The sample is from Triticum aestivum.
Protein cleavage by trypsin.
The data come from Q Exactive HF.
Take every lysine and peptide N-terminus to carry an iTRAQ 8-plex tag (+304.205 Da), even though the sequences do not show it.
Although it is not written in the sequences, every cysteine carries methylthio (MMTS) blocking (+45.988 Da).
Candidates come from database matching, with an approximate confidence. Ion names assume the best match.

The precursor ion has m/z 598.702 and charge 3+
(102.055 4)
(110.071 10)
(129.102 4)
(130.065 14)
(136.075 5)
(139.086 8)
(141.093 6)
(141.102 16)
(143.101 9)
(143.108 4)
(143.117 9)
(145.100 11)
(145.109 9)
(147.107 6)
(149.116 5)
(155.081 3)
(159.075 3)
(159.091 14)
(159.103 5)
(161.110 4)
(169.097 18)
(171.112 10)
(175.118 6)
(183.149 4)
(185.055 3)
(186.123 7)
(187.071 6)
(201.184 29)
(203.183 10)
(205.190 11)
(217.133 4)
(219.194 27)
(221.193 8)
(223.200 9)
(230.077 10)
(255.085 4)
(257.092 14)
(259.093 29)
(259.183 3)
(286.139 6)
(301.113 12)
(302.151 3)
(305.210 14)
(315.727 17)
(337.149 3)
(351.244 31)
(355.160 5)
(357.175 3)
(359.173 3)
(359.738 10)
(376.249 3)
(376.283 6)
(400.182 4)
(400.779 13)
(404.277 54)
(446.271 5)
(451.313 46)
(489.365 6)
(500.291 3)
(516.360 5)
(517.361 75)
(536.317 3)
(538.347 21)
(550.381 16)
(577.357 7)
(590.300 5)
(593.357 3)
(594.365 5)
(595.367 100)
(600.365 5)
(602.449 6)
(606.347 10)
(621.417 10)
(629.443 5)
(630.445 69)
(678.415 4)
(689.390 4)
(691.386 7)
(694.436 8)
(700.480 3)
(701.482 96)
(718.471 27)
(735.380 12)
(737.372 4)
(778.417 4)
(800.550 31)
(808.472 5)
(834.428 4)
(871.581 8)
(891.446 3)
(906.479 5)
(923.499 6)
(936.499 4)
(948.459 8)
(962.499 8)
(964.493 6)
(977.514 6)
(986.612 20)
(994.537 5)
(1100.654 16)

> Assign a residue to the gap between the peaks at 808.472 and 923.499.
They sit 115.027 apart, and that matches aspartate (D) (residue mass 115.027).

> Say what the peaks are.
{"595.367": "y3", "701.482": "b4", "517.361": "b2", "630.445": "b3", "404.277": "b1", "451.313": "y1", "800.550": "b5", "538.347": "y2", "986.612": "b7", "1100.654": "b8", "305.210": "whole tag", "301.113": "internal ADN", "230.077": "internal DN", "171.112": "internal AV", "143.117": "internal AV-CO", "694.436": "y4", "871.581": "b6", "577.357": "y3-H2O", "286.139": "internal VAD", "187.071": "internal AD", "602.449": "a3", "489.365": "a2", "376.283": "a1", "923.499": "y6", "977.514": "y7-NH3", "808.472": "y5", "994.537": "y7", "906.479": "y6-NH3", "400.182": "internal VADN", "159.075": "internal AD-CO", "357.175": "internal AVAD"}

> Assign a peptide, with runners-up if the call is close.
VLIAVADNVGSK 0.99

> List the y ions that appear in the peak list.
y1, y2, y3, y4, y5, y6 and y7.

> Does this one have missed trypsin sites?
No, none.